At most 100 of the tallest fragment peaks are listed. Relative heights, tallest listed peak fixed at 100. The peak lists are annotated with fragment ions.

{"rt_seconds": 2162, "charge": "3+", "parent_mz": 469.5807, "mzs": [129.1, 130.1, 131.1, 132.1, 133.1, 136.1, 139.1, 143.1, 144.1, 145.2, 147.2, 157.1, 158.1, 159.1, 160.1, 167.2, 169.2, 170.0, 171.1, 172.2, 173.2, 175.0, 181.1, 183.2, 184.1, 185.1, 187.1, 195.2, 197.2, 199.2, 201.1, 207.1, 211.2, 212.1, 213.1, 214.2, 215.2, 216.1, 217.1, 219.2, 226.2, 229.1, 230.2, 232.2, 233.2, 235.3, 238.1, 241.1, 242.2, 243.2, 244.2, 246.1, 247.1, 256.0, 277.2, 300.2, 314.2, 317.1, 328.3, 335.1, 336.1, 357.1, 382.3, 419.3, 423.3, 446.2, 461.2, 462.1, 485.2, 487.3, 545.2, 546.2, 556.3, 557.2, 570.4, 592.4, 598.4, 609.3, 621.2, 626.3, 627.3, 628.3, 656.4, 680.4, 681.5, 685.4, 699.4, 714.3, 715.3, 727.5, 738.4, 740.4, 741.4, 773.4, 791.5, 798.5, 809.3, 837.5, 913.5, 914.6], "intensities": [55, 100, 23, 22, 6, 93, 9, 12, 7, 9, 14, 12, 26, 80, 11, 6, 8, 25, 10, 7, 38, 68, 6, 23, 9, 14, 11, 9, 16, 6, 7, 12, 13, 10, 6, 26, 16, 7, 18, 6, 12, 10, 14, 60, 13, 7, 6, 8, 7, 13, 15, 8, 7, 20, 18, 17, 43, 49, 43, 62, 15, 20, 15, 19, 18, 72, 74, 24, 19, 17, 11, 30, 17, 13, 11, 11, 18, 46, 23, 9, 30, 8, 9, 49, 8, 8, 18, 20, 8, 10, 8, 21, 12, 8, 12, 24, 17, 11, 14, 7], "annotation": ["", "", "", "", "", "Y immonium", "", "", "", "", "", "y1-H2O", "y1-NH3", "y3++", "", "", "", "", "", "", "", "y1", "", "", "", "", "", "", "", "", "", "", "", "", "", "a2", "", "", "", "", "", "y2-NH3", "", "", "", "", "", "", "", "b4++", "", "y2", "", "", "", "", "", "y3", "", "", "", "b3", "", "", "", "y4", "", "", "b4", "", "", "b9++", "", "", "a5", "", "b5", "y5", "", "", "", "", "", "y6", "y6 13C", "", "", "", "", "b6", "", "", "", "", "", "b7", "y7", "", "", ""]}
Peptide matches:
#1 KLDQIEAYEAAR (confidence 99%)
Formula: C61H99N17O21
Monoisotopic mass: 1405.7201 Da
Mass error: +0.1 ppm
Matched intensity: 34%
Bonds covered: 9 of 11
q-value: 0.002
Species: Mycolicibacterium smegmatis

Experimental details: Derived from Mycolicibacterium smegmatis. The sample: material: whole cells; medium: Middlebrook 7H9; time: mid-exponential phase (OD600 0.8); genotype: nagA deletion mutant. The protease here was trypsin. Spectra from Orbitrap Fusion. Fragments were measured at unit resolution, so match them within 0.5 m/z.